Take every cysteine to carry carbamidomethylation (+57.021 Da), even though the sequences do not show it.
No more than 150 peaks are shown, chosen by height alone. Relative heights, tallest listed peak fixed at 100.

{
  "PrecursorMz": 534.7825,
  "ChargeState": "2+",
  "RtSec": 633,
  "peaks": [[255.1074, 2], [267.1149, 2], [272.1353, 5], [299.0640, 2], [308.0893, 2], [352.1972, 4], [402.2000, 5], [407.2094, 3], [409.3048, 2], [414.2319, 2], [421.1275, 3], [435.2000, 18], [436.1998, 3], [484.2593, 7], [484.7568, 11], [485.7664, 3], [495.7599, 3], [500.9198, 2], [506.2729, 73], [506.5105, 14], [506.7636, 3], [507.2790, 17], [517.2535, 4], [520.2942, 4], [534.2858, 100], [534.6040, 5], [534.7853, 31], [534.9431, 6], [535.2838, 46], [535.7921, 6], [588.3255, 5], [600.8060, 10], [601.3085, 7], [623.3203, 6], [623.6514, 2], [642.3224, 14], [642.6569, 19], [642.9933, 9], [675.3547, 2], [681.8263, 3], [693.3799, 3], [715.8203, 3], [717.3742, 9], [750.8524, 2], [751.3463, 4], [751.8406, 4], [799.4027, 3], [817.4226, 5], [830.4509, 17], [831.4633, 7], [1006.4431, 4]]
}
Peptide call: THLEHIYR
Match confidence: 0.98
Alternative assignments: none in contention
Mods: none
Elemental formula: C48H73N15O13
Monoisotopic mass: 1067.5512 Da
Error: -0.7 ppm
Bond coverage: 4 of 7
What each peak is: 352.1972 b(3), 484.2593 y(7)^2, 534.7853 p^2, 588.3255 y(4), 717.3742 y(5), 830.4509 y(6)

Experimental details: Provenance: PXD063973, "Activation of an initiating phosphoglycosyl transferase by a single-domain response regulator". The sample was prepared from Myxococcus xanthus DK 1622. Experimental condition: strain: DK1622 background; material: cells. The proteins underwent trypsin digestion. MS instrument: Orbitrap Exploris 480 | fragmentation: HCD.